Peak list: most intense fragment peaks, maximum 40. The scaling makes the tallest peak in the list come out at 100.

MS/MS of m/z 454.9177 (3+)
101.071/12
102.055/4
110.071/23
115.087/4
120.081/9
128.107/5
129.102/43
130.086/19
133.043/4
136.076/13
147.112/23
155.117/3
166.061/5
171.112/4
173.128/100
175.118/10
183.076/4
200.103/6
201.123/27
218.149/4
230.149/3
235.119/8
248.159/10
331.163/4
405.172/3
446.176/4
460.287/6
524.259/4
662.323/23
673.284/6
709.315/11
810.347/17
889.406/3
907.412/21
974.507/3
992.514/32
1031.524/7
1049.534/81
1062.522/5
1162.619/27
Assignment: TVIGPD(-h2o)GHKEVTK
Certainty: 25%
Alternatives: TVIGPDGHKE(-h2o)VTK (10%); something else (65%)
Fragment assignments (top candidate):
immonium E 102.055
immonium H 110.071
y1-18 129.102
y1-17 130.086
y1 147.112
int(IG) 171.112
a2 173.128
b2 201.123
y2-18 230.149
y2 248.159
y9-18 974.507
y9 992.514
y10-18 1031.524
y10 1049.534
y11 1162.619

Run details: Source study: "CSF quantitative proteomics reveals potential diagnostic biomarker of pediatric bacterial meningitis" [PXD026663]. Origin (species): Homo sapiens. Sample details: material: cerebrospinal fluid. The proteins underwent trypsin digestion. Acquisition was done on Q Exactive. Processing: isotope clusters collapsed and converted to charge 1; other peaks left as measured.